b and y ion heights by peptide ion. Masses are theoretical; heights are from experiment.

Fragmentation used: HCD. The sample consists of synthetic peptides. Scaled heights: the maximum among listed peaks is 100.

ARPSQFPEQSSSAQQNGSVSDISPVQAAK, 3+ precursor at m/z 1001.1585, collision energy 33
687.3573 ... 100 "b6"
1015.5419 ... 95 "y10"
613.3668 ... 84 "y6"
700.3988 ... 69 "y7"
1373.6444 ... 43 "b13"
1041.5112 ... 39 "b9"
1501.7030 ... 35 "b14"
1258.6637 ... 35 "y13"
228.1455 ... 32 "b2"
1114.6102 ... 32 "y11"
913.4526 ... 31 "b8"
813.4828 ... 29 "y8"
417.2456 ... 29 "y4"
540.2889 ... 27 "b5"
1372.7067 ... 25 "y14"
928.5098 ... 25 "y9"
1128.5432 ... 21 "b10"
289.1870 ... 18 "y3"
1302.6073 ... 17 "b12"
1215.5753 ... 16 "b11"
1201.6423 ... 16 "y12"
218.1499 ... 12 "y2"
815.3844 ... 10 "b15^2"
521.2593 ... 9 "b9^2"
564.7753 ... 9 "b10^2"
147.1128 ... 9 "y1"
412.2303 ... 8 "b4"
1629.7616 ... 8 "b15"
751.3552 ... 6 "b14^2"
1500.7653 ... 5 "y15"
900.9166 ... 5 "b17^2"
516.3140 ... 5 "y5"
1628.8239 ... 5 "y16"
1699.8610 ... 3 "y17"

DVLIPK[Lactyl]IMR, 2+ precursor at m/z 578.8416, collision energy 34
716.4124 ... 100 "y5"
215.1026 ... 44 "b2"
328.1867 ... 25 "b3"
358.7098 ... 21 "y5^2"
829.4964 ... 18 "y6"
942.5805 ... 17 "y7"
175.1190 ... 10 "y1"
619.3596 ... 3 "y4"
419.2435 ... 2 "y3"
441.2708 ... 1 "b4"
306.1594 ... 1 "y2"
415.2519 ... 1 "y6^2"

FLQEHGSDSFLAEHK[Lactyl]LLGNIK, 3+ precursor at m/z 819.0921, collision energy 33
969.5076 ... 100 "y17^2"
899.9234 ... 98 "b15^2"
994.6044 ... 87 "y8"
900.9781 ... 87 "y16^2"
857.5455 ... 85 "y7"
657.4294 ... 83 "y6"
431.2613 ... 79 "y4"
1098.5397 ... 78 "b19^2"
147.1128 ... 77 "y1"
956.4654 ... 73 "b16^2"
497.8058 ... 61 "y8^2"
1148.5007 ... 59 "b10"
1194.6841 ... 57 "y10"
544.3453 ... 47 "y5"
1123.6470 ... 46 "y9"
261.1598 ... 45 "b2"
1034.0289 ... 45 "y18^2"
1461.6644 ... 45 "b13"
1001.4323 ... 38 "b9"
655.3198 ... 35 "b5"
1332.6219 ... 35 "b12"
914.4003 ... 33 "b8"
1261.5848 ... 33 "b11"
260.1969 ... 31 "y2"
389.2183 ... 30 "b3"
1013.0074 ... 27 "b17^2"
799.8654 ... 27 "b14^2"
872.4674 ... 25 "y15^2"
654.3877 ... 24 "y11^2"
771.4379 ... 21 "y13^2"
1098.0582 ... 19 "y19^2"
1041.5182 ... 17 "b18^2"
374.2398 ... 17 "y3"
1307.7682 ... 17 "y11"
518.2609 ... 16 "b4"
1598.7234 ... 16 "b14"
712.3413 ... 16 "b6"
597.8457 ... 15 "y10^2"
501.2198 ... 14 "b9^2"
1155.0817 ... 14 "b20^2"
1800.9491 ... 12 "y16"
799.3734 ... 8 "b7"
727.9219 ... 6 "y12^2"

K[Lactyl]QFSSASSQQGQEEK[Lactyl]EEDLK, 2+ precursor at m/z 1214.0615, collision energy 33
329.1819 ... 100 "b2"
476.2504 ... 40 "b3"
1276.5903 ... 38 "y10"
833.4251 ... 30 "y6"
504.2664 ... 21 "y4"
1706.7715 ... 20 "y14"
1091.5103 ... 20 "y8"
260.1969 ... 19 "y2"
633.3090 ... 16 "y5"
1777.8086 ... 12 "y15"
375.2238 ... 11 "y3"
147.1128 ... 8 "y1"

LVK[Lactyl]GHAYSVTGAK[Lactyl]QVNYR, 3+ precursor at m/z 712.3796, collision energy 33
679.3522 ... 100 "y5"
1007.5269 ... 89 "y8"
879.4683 ... 71 "y6"
551.2936 ... 61 "y4"
452.2252 ... 50 "y3"
1108.5746 ... 47 "y9"
175.1190 ... 47 "y1"
928.4887 ... 34 "b8"
678.3933 ... 27 "b6"
950.5054 ... 24 "y7"
440.2378 ... 22 "y6^2"
1027.5571 ... 21 "b9"
1256.6633 ... 19 "b12"
841.4567 ... 19 "b7"
464.7480 ... 14 "b8^2"
338.1823 ... 14 "y2"
607.3562 ... 13 "b5"
1185.6262 ... 13 "b11"
1011.5238 ... 10 "y17^2"
213.1598 ... 10 "b2"
1294.6750 ... 9 "y11"
413.2758 ... 7 "b3"
842.4568 ... 6 "b15^2"
475.7563 ... 6 "y7^2"
593.3168 ... 5 "b11^2"

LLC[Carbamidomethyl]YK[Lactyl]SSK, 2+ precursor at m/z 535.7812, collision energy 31
147.1128 ... 100 "y1"
684.3563 ... 56 "y5"
234.1448 ... 30 "y2"
227.1754 ... 27 "b2"
321.1768 ... 18 "y3"
387.2061 ... 17 "b3"
521.2930 ... 17 "y4"
837.4175 ... 5 "b6"

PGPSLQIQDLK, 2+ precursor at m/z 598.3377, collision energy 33
1098.6154 ... 100 "y10"
260.1969 ... 82 "y2"
521.3006 ... 76 "y9^2"
944.5411 ... 71 "y8"
147.1128 ... 66 "y1"
936.4785 ... 58 "b9"
155.0815 ... 48 "b2"
616.3665 ... 47 "y5"
857.5091 ... 47 "y7"
1041.5939 ... 45 "y9"
744.4250 ... 44 "y6"
503.2824 ... 34 "y4"
580.3090 ... 26 "b6"
375.2238 ... 24 "y3"
693.3930 ... 16 "b7"
339.1663 ... 13 "b4"
549.8113 ... 12 "y10^2"
452.2504 ... 11 "b5"
429.2582 ... 9 "y7^2"
821.4516 ... 5 "b8"
252.1343 ... 4 "b3"
1049.5626 ... 3 "b10"

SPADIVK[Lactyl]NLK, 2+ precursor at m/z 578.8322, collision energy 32
185.0921 ... 100 "b2"
901.5353 ... 100 "y7"
147.1128 ... 99 "y1"
535.3162 ... 84 "y9^2"
371.1561 ... 73 "b4"
972.5724 ... 73 "y8"
673.4243 ... 69 "y5"
786.5084 ... 62 "y6"
574.3559 ... 59 "y4"
374.2398 ... 42 "y3"
256.1292 ... 38 "b3"
484.2402 ... 30 "b5"
260.1969 ... 23 "y2"
451.2713 ... 16 "y7^2"
1069.6252 ... 6 "y9"
393.7578 ... 4 "y6^2"
897.4677 ... 2 "b8"

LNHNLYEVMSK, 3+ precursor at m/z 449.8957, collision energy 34
234.1448 ... 100 "y2"
365.1853 ... 73 "y3"
365.1932 ... 73 "b3"
147.1128 ... 65 "y1"
479.2361 ... 60 "b4"
592.3202 ... 42 "b5"
593.2963 ... 36 "y5"
464.2537 ... 33 "y4"
756.3597 ... 12 "y6"
228.1343 ... 5 "b2"
755.3835 ... 4 "b6"
869.4437 ... 3 "y7"
560.7764 ... 2 "y9^2"
884.4261 ... 2 "b7"
983.4866 ... 2 "y8"
983.4945 ... 2 "b8"

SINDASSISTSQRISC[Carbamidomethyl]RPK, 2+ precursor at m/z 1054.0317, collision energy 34
315.1663 ... 100 "b3"
147.1128 ... 61 "y1"
244.1656 ... 58 "y2"
430.1932 ... 53 "b4"
501.2303 ... 47 "b5"
201.1234 ... 46 "b2"

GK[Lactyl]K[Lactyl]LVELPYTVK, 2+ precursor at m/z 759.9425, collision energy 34
607.3450 ... 100 "y5"
458.2609 ... 84 "b3"
948.5400 ... 53 "y8"
1061.6241 ... 48 "y9"
258.1448 ... 47 "b2"
849.4716 ... 30 "y7"
720.4291 ... 27 "y6"
1261.7402 ... 27 "y10"
147.1128 ... 24 "y1"
347.2289 ... 19 "y3"
571.3450 ... 11 "b4"
246.1812 ... 8 "y2"
425.2395 ... 5 "y7^2"
510.2922 ... 5 "y4"
670.4134 ... 4 "b5"
799.4560 ... 4 "b6"
631.3737 ... 3 "y10^2"

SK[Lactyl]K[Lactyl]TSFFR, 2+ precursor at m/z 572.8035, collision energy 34
857.4516 ... 100 "y6"
657.3355 ... 63 "y5"
288.1554 ... 21 "b2"
556.2878 ... 21 "y4"
175.1190 ... 15 "y1"
488.2715 ... 12 "b3"
529.2875 ... 6 "y7^2"
469.2558 ... 6 "y3"
322.1874 ... 6 "y2"
429.2294 ... 3 "y6^2"
1057.5676 ... 2 "y7"
823.4196 ... 1 "b6"

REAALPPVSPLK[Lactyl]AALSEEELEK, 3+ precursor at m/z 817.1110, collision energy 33
541.3093 ... 100 "b5"
921.5153 ... 54 "b9"
1118.5576 ... 50 "y10"
863.3993 ... 48 "y7"
1047.5204 ... 44 "y9"
976.4833 ... 28 "y8"
834.4832 ... 27 "b8"
1318.6737 ... 21 "y11"
319.6847 ... 20 "b6^2"
1131.6521 ... 18 "b11"
701.9062 ... 15 "b13^2"
147.1128 ... 13 "y1"
776.3672 ... 12 "y6"
1528.8104 ... 11 "y13"
389.2395 ... 11 "y3"
764.9089 ... 10 "y13^2"
666.3877 ... 10 "b12^2"
518.2820 ... 10 "y4"
737.4248 ... 9 "b14^2"
955.0118 ... 9 "y17^2"
647.3246 ... 9 "y5"
276.1554 ... 9 "y2"
428.2252 ... 7 "b4"
638.3621 ... 6 "b6"
368.2110 ... 6 "b7^2"
509.7876 ... 4 "b10^2"
793.9669 ... 3 "b15^2"
1431.7577 ... 3 "y12"
1615.8425 ... 3 "y14"
1331.7682 ... 2 "b12"
1473.8424 ... 2 "b14"
461.2613 ... 2 "b9^2"

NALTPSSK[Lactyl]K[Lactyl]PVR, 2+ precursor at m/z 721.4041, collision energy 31
1042.5891 ... 100 "y8"
299.1714 ... 45 "b3"
1143.6368 ... 35 "y9"
186.0873 ... 32 "b2"
521.7982 ... 29 "y8^2"
400.2191 ... 21 "b4"
175.1190 ... 16 "y1"
945.5364 ... 13 "y7"
371.2401 ... 10 "y3"
571.3562 ... 8 "y4"
858.5043 ... 6 "y6"
572.3220 ... 6 "y9^2"
771.4723 ... 3 "y5"
1256.7208 ... 3 "y10"
536.2877 ... 2 "b9^2"
429.7558 ... 1 "y6^2"
497.2718 ... 1 "b5"
274.1874 ... 1 "y2"
871.4520 ... 1 "b8"